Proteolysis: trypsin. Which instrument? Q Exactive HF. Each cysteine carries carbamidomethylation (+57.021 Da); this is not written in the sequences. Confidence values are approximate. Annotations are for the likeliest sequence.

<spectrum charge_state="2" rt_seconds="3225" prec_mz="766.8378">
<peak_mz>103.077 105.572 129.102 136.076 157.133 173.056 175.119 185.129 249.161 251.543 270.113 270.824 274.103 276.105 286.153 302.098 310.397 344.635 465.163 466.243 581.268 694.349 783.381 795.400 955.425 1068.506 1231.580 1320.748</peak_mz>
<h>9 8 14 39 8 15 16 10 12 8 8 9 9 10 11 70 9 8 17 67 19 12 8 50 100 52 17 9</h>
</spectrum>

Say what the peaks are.
175.119 = y1, 466.243 = y3, 581.268 = y4, 694.349 = y5, 795.400 = y6, 955.425 = y7, 1068.506 = y8, 1231.580 = y9, 173.056 = b2, 302.098 = b3, 465.163 = b4, 286.153 = y2-NH3, 274.103 = a3, 136.076 = imm. Y

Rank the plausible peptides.
N[Deamidated]GEYLCTLDYQR, 98%

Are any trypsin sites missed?
Zero missed sites.